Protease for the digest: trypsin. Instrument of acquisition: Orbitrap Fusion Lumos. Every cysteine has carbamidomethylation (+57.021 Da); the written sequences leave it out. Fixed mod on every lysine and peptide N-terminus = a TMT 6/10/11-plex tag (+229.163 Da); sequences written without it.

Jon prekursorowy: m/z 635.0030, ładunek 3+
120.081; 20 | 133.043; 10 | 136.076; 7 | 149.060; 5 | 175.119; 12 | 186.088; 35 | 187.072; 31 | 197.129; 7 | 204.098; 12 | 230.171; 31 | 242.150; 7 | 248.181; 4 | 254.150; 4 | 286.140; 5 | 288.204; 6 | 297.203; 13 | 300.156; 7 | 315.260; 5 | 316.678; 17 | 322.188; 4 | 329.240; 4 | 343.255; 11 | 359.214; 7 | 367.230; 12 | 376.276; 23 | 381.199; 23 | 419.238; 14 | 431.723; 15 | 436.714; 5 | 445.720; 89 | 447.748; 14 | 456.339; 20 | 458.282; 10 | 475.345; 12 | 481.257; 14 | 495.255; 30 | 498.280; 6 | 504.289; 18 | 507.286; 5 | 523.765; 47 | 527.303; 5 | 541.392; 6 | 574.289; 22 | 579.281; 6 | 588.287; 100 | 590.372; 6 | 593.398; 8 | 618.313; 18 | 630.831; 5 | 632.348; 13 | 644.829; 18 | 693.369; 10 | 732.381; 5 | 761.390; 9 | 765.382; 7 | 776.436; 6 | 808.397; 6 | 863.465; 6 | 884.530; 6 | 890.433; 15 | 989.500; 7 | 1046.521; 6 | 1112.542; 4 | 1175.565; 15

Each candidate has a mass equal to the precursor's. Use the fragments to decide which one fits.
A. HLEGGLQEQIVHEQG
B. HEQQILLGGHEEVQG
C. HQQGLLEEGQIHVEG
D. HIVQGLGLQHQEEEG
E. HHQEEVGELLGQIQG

(E)

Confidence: 0.99
Assigned peaks: 204.098 y2 | 367.230 b1 | 504.289 b2 | 632.348 b3 | 316.678 b3^2 | 761.390 b4 | 381.199 b4^2 | 890.433 b5 | 445.720 b5^2 | 989.500 b6 | 495.255 b6^2 | 1046.521 b7 | 523.765 b7^2 | 1175.565 b8 | 588.287 b8^2 | 644.829 b9^2 | 186.088 y2-18 | 187.072 y2-17 | 300.156 y3-17 | 436.714 b5-18^2 | 579.281 b8-18^2 | 242.150 QI internal | 286.140 EVG internal | 230.171 cleaved tag